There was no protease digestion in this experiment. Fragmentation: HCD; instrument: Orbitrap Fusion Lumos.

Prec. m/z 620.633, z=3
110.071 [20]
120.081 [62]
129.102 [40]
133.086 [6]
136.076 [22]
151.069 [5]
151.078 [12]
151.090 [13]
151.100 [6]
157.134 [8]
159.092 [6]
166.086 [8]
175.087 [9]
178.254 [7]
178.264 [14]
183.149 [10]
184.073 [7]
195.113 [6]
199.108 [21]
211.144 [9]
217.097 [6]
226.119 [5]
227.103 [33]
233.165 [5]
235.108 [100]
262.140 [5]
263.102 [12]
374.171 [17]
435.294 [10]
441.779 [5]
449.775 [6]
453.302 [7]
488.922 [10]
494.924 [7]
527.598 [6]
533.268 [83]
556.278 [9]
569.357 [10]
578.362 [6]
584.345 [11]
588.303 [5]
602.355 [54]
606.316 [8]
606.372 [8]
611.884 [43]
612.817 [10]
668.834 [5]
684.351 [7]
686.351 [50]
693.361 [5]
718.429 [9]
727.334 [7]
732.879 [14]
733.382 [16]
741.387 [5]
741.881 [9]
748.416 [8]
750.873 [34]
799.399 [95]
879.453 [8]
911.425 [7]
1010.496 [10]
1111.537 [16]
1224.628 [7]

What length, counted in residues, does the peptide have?
It has 15 residues.

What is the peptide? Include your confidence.
* DFPEFLTMMARKMKD: high, 99%

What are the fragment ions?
[(262.140, "y(2)"), (748.416, "y(6)"), (879.453, "y(7)"), (1010.496, "y(8)"), (1111.537, "y(9)"), (556.278, "y(9)++"), (1224.628, "y(10)"), (612.817, "y(10)++"), (686.351, "y(11)++"), (750.873, "y(12)++"), (799.399, "y(13)++"), (533.268, "y(13)+++"), (263.102, "b(2)"), (235.108, "a(2)"), (199.108, "int. PE-CO"), (227.103, "int. PE"), (374.171, "int. FPE"), (588.303, "int. PEFLT"), (120.081, "F immonium")]